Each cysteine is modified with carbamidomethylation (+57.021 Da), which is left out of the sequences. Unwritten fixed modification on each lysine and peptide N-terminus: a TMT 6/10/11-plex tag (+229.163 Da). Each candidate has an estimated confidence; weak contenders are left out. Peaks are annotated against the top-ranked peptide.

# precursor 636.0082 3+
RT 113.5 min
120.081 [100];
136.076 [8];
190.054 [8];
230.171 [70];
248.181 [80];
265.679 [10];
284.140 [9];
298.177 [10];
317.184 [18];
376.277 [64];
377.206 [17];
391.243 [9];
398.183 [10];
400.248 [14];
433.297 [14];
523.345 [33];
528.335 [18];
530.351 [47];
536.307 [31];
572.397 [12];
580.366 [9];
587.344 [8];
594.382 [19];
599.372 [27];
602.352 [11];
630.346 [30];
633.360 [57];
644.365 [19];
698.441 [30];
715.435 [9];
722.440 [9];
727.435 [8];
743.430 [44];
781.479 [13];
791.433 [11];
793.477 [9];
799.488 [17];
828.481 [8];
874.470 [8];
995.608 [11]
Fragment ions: 376.277 y1 +K; 536.307 y2 +C; 633.360 y3 +P; 317.184 y3^2+; 377.206 b1 +M[+15.9949]; 587.344 b3 +PL; 644.365 b4 +G; 791.433 b5 +F; 523.345 b3-CH4SO; 580.366 b4-CH4SO; 727.435 b5-CH4SO; 828.481 b6-CH4SO; 874.470 b6-H2O; 120.081 imm F; 230.171 intact tag
Shortlist:
- M[+15.9949]PLGFTFSFPCK | firm, 99%
Modifications: oxidation on M1
Backbone bonds with an ion: 7 of 11
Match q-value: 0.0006
Protein: Hexokinase-1 (Hk1, P17710)
Protein positions: 652-663
Taxon: Mus musculus
Order not shown by the fragments: P2-L3, T6-F9

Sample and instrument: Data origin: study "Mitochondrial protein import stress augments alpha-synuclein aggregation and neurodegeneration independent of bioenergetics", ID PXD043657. Sample origin: Mus musculus. Enzyme used for proteolysis: trypsin. Acquired on Orbitrap Fusion Lumos.